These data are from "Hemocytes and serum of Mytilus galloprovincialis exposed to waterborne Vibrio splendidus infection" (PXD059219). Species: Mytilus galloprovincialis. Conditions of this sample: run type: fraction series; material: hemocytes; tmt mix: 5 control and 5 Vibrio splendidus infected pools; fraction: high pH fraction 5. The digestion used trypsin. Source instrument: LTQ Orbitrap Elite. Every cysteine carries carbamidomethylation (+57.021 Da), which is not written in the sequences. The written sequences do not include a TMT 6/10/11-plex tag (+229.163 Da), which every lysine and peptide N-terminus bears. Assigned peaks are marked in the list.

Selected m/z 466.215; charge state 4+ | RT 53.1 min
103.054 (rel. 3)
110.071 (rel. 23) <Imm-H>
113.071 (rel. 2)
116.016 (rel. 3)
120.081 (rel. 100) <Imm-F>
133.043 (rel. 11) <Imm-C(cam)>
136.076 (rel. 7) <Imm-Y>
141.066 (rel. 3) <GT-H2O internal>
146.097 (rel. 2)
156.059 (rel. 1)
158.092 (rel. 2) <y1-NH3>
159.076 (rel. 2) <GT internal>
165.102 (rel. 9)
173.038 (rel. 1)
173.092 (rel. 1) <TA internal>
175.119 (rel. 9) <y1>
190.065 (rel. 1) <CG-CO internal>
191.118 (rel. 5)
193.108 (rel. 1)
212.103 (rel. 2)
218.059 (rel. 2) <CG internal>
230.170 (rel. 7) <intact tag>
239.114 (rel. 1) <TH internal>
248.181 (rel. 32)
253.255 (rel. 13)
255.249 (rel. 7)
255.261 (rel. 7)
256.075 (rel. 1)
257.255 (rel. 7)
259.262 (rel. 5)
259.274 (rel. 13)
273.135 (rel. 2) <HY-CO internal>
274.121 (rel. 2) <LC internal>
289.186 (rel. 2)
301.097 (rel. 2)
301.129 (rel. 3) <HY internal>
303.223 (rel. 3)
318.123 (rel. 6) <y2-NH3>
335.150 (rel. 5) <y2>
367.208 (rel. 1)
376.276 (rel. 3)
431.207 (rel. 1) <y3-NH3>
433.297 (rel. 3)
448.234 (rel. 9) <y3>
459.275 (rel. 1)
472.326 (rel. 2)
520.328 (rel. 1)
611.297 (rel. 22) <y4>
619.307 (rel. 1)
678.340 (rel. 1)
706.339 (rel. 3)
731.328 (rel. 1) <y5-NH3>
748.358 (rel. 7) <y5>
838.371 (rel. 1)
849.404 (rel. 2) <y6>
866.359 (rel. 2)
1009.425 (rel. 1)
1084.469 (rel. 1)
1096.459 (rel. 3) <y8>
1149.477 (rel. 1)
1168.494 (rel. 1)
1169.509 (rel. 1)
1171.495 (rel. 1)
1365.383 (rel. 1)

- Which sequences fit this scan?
  FCGTASCTHYLCR (99%)

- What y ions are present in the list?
  y1, y2, y3, y4, y5, y6 and y8.

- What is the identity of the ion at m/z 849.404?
  The peak at m/z 849.404 is y6: the last 6 residues (THYLCR), charge 1+.